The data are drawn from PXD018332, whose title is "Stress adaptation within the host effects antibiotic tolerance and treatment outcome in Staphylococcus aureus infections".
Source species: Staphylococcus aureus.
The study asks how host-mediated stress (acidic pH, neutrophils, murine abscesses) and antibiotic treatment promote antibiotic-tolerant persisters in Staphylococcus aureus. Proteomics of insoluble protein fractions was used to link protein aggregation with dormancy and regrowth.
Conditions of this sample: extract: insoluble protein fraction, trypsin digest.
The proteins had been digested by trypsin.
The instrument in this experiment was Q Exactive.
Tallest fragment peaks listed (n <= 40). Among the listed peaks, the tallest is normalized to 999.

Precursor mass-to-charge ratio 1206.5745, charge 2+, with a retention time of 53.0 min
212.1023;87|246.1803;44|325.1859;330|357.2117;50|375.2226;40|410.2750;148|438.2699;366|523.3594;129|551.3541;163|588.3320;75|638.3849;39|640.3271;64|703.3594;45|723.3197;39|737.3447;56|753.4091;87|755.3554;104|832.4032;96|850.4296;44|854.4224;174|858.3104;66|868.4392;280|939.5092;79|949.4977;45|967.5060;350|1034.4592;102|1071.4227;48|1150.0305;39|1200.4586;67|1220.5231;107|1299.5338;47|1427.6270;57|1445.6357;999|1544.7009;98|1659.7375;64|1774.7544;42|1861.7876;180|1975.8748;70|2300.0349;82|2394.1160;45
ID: IPNLISDDVPQGESDEDNVEVK 99%
Modifications: none
Elemental formula: C101H162N26O42
Theoretical neutral mass: 2411.1340 Da
Protein: Serine--tRNA ligase (serS, P61083)
Residues: 104-125
Protein's organism: Staphylococcus aureus
Residues the ladder does not order: P2-N3, P10-Q11, G12-E13, S14-D15, N18-V19, V21-K22
Interpreted peaks:
212.1023;87 "internal PN"|246.1803;44 "y2"|325.1859;330 "b3"|357.2117;50 "y3-H2O"|375.2226;40 "y3"|410.2750;148 "a4"|438.2699;366 "b4"|523.3594;129 "a5"|551.3541;163 "b5"|588.3320;75 "y5"|638.3849;39 "b6"|640.3271;64 "internal PNLISD"|703.3594;45 "y6"|723.3197;39 "y13++"|737.3447;56 "none"|753.4091;87 "b7"|755.3554;104 "none"|832.4032;96 "y7"|850.4296;44 "b8-H2O"|854.4224;174 "none"|858.3104;66 "none"|868.4392;280 "b8"|939.5092;79 "a9"|949.4977;45 "b9-H2O"|967.5060;350 "b9"|1034.4592;102 "y9"|1071.4227;48 "none"|1150.0305;39 "y21++"|1200.4586;67 "none"|1220.5231;107 "y11"|1299.5338;47 "none"|1427.6270;57 "y13-H2O"|1445.6357;999 "y13"|1544.7009;98 "y14"|1659.7375;64 "y15"|1774.7544;42 "y16"|1861.7876;180 "y17"|1975.8748;70 "none"|2300.0349;82 "none"|2394.1160;45 "none"